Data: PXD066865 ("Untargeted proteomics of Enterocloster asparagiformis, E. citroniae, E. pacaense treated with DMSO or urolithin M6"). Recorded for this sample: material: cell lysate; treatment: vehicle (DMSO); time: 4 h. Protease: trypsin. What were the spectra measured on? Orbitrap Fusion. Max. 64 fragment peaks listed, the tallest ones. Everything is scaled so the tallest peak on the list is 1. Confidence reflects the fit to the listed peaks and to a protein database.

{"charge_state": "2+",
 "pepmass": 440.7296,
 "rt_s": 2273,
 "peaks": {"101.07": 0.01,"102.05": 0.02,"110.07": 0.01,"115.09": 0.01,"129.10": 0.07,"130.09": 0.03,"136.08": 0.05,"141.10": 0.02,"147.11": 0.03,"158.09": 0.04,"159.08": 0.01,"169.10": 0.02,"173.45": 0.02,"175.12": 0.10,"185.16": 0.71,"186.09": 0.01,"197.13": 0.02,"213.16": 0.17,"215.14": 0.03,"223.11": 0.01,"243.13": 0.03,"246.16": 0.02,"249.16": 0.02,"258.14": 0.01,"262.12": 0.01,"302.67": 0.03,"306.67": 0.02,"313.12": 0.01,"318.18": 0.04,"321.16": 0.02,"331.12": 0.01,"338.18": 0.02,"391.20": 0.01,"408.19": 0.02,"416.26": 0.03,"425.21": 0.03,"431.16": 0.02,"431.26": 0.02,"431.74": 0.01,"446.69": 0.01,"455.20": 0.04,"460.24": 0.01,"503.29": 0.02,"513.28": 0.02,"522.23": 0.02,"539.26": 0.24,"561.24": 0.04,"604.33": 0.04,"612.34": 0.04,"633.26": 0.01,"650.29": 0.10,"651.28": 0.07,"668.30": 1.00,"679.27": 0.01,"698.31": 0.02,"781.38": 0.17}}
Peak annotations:
  175.12 y1 +R
  338.18 y2 +Y
  425.21 y3 +S
  539.26 y4 +N
  668.30 y5 +E
  781.38 y6 +I
  391.20 y6(2+)
  213.16 b2 +VI
  158.09 y1-NH3
  321.16 y2-NH3
  408.19 y3-NH3
  522.23 y4-NH3
  650.29 y5-H2O
  651.28 y5-NH3
  185.16 a2
  215.14 int IE-CO
  243.13 int IE
  313.12 int ENS-H2O
  331.12 int ENS
  102.05 imm. E
  136.08 imm. Y
ID: VIENSYR
Match confidence: 0.99
PTMs: none; Elemental formula: C38H61N11O13; Monoisotopic mass: 879.4450 Da; Precursor mass error: -0.4 ppm; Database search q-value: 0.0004; Measured neutral mass: 879.445 Da